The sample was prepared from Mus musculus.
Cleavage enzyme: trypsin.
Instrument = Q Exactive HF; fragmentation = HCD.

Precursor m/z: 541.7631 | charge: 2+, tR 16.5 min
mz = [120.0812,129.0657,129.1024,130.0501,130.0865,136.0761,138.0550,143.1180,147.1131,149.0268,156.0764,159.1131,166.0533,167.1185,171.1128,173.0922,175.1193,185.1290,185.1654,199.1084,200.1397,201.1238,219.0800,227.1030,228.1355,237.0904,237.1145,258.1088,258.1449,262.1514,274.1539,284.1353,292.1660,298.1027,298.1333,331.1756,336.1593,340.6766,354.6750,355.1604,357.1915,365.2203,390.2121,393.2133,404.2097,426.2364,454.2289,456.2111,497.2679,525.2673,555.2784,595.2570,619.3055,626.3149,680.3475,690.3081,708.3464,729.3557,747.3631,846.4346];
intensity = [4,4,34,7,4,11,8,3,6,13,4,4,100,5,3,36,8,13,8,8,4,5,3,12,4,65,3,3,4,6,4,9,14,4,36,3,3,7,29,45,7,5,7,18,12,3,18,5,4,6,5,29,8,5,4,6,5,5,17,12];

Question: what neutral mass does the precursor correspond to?
Mass (neutral) 1081.512 Da, computed as (m/z − 1.00728) × 2.

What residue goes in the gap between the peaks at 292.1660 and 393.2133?
The residue mass of threonine (T) is 101.0477, which matches the gap of 101.0473.

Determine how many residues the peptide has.
It contains 9 residues.

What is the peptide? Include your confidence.
  KYTPEQVAM(ox) (prob. 0.99)

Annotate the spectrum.
ion	m/z
y1	166.0533
y2	237.0904
int PEQ	355.1604
y2-CH4SO	173.0922
b3	393.2133
int PEQV	454.2289
b6	747.3631
b2	292.1660
b7	846.4346
Imm-Y	136.0761
b5	619.3055
int PEQVA	525.2673
y6	690.3081
y6-CH4SO	626.3149
a3	365.2203
int TPEQ	456.2111
b6-H2O	729.3557
b2-H2O	274.1539
y3	336.1593
y2-H2O	219.0800

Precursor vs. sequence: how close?
theoretical_mz=541.7630; error=+0.2 ppm.

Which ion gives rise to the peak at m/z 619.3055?
The peak at m/z 619.3055 is b5: the first 5 residues (KYTPE), charge 1+.

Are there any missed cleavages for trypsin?
1 found, after K1.

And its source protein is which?
Fructose-bisphosphate aldolase B (Aldob, Q91Y97), residues 243 to 251.